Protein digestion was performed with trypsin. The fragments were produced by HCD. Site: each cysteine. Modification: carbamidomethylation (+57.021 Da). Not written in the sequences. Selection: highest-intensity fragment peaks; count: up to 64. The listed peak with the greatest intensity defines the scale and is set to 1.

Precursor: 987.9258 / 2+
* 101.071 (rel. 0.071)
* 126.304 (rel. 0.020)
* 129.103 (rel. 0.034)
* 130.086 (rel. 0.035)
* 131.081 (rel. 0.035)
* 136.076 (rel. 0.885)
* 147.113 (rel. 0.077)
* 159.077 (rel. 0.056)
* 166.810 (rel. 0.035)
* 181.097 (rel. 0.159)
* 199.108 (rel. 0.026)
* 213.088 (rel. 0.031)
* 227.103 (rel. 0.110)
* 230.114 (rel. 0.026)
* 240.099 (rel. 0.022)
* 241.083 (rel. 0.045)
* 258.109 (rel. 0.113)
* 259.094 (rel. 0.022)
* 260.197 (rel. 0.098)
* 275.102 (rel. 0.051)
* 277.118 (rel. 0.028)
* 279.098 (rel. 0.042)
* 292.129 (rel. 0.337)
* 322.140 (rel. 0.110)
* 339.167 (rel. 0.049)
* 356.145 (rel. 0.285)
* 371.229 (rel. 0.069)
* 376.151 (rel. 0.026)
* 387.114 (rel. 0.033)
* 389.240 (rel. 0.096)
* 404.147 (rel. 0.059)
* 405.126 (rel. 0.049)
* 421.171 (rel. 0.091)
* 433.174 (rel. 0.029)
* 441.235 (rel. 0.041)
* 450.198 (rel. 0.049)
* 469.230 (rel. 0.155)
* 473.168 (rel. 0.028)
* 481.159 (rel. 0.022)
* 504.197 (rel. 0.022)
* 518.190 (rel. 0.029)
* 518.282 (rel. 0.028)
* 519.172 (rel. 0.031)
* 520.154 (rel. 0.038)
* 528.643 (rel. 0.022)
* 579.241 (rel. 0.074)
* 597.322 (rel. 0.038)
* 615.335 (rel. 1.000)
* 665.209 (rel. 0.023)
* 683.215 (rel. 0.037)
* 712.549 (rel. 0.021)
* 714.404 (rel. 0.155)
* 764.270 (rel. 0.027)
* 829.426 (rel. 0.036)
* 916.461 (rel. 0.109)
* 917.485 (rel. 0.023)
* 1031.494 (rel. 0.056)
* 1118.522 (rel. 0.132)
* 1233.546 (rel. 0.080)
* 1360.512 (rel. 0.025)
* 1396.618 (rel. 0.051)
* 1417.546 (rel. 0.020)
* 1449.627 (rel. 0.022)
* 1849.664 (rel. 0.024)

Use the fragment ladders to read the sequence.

Precursor record: m/z 987.9258 | charge 2+ | neutral mass 1973.837 Da.

y-ion series, C-terminus onward, starting at 19.018 (water plus a proton):
y1 147.113: +128.095 = K
y2 260.197: +113.084 = L/I
y3 389.240: +129.043 = E
y4 518.282: +129.042 = E
y5 615.335: +97.053 = P
y6 714.404: +99.069 = V
y7 829.426: +115.022 = D
y8 916.461: +87.035 = S
y9 1031.494: +115.033 = D
y10 1118.522: +87.028 = S
y11 1233.546: +115.024 = D
y12 1396.618: +163.072 = Y
From the last y ion to the whole peptide (MH+): 578.23 = residues not identified by this step

b-ion ladder, read starting at the N-terminus, from a single proton (1.007):
b2 159.077: +158.070 = possibly A + S, or G + T
b3 322.140: +163.063 = Y
b4 450.198: +128.058 = Q
b5 579.241: +129.043 = E
b ion 1360.512: +781.271 = residues not identified by this step

Result: {158.070}YQEYDSDSDVPEELK, incomplete where a mass is shown. Read L as L or I.

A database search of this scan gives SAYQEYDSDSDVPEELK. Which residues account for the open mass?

- SA: calculated 158.069, observed 158.070
Its calculated mass is 1973.838 Da, and the precursor gives 1973.837.

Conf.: 99%
Fragment annotation: 147.113 (y_1); 260.197 (y_2); 389.240 (y_3); 518.282 (y_4); 615.335 (y_5); 714.404 (y_6); 829.426 (y_7); 916.461 (y_8); 1031.494 (y_9); 1118.522 (y_10); 1233.546 (y_11); 1396.618 (y_12); 159.077 (b_2); 322.140 (b_3); 450.198 (b_4); 579.241 (b_5); 1360.512 (b_12); 129.103 (y_1-H2O); 130.086 (y_1-NH3); 371.229 (y_3-H2O); 597.322 (y_5-H2O); 433.174 (b_4-NH3); 131.081 (a_2); 199.108 (internal PE-CO); 227.103 (internal PE); 230.114 (internal QE-CO); 240.099 (internal QE-H2O); 241.083 (internal EE-H2O); 258.109 (internal QE); 259.094 (internal EE); 279.098 (internal YD); 292.129 (internal YQ); 356.145 (internal PEE); 405.126 (internal DSDS); 421.171 (internal YQE); 469.230 (internal PEEL); 481.159 (internal YDSD); 101.071 (imm(Q)); 136.076 (imm(Y))